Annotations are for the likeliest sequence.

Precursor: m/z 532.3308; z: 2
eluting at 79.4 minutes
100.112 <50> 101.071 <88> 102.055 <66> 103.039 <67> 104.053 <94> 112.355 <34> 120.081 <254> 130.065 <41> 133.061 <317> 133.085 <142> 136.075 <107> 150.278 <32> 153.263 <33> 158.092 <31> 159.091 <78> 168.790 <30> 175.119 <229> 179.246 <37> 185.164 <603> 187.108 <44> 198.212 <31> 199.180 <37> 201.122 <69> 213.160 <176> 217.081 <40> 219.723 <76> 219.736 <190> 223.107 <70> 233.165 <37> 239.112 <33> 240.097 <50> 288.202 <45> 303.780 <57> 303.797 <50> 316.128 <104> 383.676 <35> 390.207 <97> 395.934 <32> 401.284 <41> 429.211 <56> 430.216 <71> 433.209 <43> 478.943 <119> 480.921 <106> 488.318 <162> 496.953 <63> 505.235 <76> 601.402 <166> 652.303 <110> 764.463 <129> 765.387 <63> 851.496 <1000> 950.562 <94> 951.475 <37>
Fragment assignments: y7+ 851.50, a2+ 185.16, y1+ 175.12, b2+ 213.16, y5+ 601.40, y4+ 488.32, y6+ 764.46, imm. Y 136.08, y8+ 950.56, int. LS 201.12, y2+ 288.20, int. VS 187.11, y3+ 401.28, y1-NH3+ 158.09
Plausible peptides:
#1 LVSYLSLLR (very high)
Monoisotopic mass: 1062.6437 Da | Error: +3.1 ppm | Intensity explained: 49% | Backbone bonds with an ion: 8 of 8 | Species: Homo sapiens | Order not shown by the fragments: none

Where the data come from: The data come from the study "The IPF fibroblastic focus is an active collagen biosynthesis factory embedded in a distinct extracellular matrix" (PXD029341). Source organism: Homo sapiens. The sample: material: lung tissue, laser capture microdissected; clinical group: idiopathic pulmonary fibrosis. The digest was prepared with trypsin. Note that the data were acquired on Q Exactive HF with HCD fragmentation.